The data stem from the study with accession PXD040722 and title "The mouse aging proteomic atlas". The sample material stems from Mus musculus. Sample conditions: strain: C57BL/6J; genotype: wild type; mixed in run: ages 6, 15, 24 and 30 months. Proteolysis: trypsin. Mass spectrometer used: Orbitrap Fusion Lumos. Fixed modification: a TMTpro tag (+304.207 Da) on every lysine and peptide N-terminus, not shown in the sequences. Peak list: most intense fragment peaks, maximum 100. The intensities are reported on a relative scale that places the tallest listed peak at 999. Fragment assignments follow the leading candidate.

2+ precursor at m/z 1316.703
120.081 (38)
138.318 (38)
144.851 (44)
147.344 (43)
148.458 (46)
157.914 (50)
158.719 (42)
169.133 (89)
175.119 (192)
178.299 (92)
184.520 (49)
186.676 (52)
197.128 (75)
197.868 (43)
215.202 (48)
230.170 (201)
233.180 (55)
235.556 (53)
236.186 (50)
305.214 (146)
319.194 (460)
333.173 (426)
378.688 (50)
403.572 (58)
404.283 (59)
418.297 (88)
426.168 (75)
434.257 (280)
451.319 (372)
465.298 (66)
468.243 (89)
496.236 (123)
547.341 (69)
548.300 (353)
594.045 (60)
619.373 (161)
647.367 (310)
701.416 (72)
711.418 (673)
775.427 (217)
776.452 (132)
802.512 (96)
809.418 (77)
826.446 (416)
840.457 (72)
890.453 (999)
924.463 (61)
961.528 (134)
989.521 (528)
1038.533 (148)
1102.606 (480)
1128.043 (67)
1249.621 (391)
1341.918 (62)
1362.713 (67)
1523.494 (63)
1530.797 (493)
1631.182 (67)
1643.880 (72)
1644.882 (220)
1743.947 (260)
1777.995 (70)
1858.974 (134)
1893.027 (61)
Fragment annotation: 120.081 = immonium F, 175.119 = y1, 305.214 = cleaved tag, 426.168 = int(DYF), 434.257 = b1, 548.300 = b2, 619.373 = a3, 647.367 = b3, 711.418 = y5, 775.427 = b4, 809.418 = y6-NH3, 826.446 = y6, 890.453 = b5, 961.528 = a6, 989.521 = b6, 1038.533 = y8, 1102.606 = b7, 1249.621 = y10, 1362.713 = y11, 1530.797 = y13, 1643.880 = y14
Proposed peptide: ENVQDVLPALPNPDDYFLLR
Posterior probability: 99%
Modifications: only the fixed ones
Elemental formula: C114[13C]7H187N27[15N]2O36
Intensity explained: 59%
Bond coverage: 13 of 19
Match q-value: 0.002
Protein: SEC14-like 3 (S. cerevisiae) (Sec14l3, Q5SQ27)
Position in protein: 21-40
Neutral mass: 2631.391 Da